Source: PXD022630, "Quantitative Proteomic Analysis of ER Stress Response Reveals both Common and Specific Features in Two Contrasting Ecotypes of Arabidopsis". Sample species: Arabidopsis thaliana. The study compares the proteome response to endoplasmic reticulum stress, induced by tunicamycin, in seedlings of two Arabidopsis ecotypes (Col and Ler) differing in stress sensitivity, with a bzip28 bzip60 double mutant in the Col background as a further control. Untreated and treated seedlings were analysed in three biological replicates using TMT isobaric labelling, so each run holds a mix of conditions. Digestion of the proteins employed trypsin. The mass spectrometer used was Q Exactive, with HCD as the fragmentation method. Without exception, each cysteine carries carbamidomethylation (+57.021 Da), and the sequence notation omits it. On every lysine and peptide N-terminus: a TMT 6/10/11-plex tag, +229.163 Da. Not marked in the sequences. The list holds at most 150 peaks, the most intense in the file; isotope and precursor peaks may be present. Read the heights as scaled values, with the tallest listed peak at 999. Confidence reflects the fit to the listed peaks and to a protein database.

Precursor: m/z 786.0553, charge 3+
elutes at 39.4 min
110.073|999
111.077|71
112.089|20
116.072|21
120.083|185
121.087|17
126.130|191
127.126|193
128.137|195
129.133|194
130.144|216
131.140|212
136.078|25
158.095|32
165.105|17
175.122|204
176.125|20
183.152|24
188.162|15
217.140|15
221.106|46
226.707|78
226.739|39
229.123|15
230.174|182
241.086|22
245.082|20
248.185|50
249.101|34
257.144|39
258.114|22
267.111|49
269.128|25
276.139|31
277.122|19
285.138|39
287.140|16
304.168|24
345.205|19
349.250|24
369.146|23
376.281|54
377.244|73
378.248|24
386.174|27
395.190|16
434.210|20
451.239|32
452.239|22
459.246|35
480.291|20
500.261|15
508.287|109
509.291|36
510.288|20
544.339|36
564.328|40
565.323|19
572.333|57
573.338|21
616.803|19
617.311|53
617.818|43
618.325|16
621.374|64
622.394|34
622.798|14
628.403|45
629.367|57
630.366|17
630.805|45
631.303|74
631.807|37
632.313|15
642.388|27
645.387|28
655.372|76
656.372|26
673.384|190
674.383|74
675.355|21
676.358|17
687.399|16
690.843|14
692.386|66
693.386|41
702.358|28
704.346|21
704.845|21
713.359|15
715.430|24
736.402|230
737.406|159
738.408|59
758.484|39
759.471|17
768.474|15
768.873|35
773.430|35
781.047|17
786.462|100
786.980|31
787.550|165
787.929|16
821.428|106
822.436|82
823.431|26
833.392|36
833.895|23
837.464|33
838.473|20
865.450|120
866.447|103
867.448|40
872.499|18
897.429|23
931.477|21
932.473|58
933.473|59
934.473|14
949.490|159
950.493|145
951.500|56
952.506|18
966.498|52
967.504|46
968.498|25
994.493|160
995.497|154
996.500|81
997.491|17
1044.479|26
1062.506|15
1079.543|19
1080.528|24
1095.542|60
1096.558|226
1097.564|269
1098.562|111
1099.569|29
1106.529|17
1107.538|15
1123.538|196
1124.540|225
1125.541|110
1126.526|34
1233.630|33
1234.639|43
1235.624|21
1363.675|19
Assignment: FMLDEEEHFQEQLFER
Posterior probability: 0.99
PTMs: only the fixed ones; Elemental formula: C103[13C]4H155N24[15N]O33S; Intensity explained: 77%; Cleavages seen: 15 of 15; Neutral mass: 2355.144 Da; Residues whose order the peaks leave open: none
Explained peaks: 110.073 imm(H), 111.077 imm(H) isotope, 112.089 imm(R-NH3), 120.083 imm(F), 121.087 imm(F) isotope, 126.130 tag reporter, 127.126 tag reporter, 128.137 tag reporter, 129.133 tag reporter, 130.144 tag reporter, 131.140 tag reporter, 158.095 y1-NH3, 175.122 y1, 176.125 y1 isotope, 229.123 int(LD), 230.174 whole tag, 245.082 int(DE), 249.101 int(EH-H2O), 257.144 int(HF-CO), 258.114 int(QE), 267.111 int(EH), 276.139 int(FQ), 277.122 int(FE), 285.138 int(HF), 287.140 y2-NH3, 304.168 y2, 349.250 a1, 377.244 b1, 378.248 b1 isotope, 386.174 int(QEQ), 434.210 y3-NH3, 451.239 y3, 480.291 a2, 508.287 b2, 509.291 b2 isotope, 510.288 b2 2nd isotope, 564.328 y4, 565.323 y4 isotope, 617.311 y9++, 617.818 y9++ isotope, 618.325 y9++ 2nd isotope, 621.374 b3, 630.805 b8++, 675.355 y5-NH3, 676.358 y5-NH3 isotope, 692.386 y5, 693.386 y5 isotope, 704.346 b9++, 704.845 b9++ isotope, 736.402 b4, 737.406 b4 isotope, 738.408 b4 2nd isotope, 821.428 y6, 822.436 y6 isotope, 823.431 y6 2nd isotope, 837.464 a5, 838.473 a5 isotope, 865.450 b5, 866.447 b5 isotope, 867.448 b5 2nd isotope, 931.477 y7-H2O, 932.473 y7-NH3, 933.473 y7-NH3 isotope, 934.473 y7-NH3 2nd isotope, 949.490 y7, 950.493 y7 isotope, 951.500 y7 2nd isotope, 952.506 y7 3rd isotope, 966.498 a6, 967.504 a6 isotope, 968.498 a6 2nd isotope, 994.493 b6, 995.497 b6 isotope, 996.500 b6 2nd isotope, 997.491 b6 3rd isotope, 1079.543 y8-NH3, 1095.542 a7, 1096.558 y8, 1097.564 y8 isotope, 1098.562 y8 2nd isotope, 1099.569 y8 3rd isotope, 1123.538 b7, 1124.540 b7 isotope, 1125.541 b7 2nd isotope, 1126.526 b7 3rd isotope, 1233.630 y9, 1234.639 y9 isotope, 1235.624 y9 2nd isotope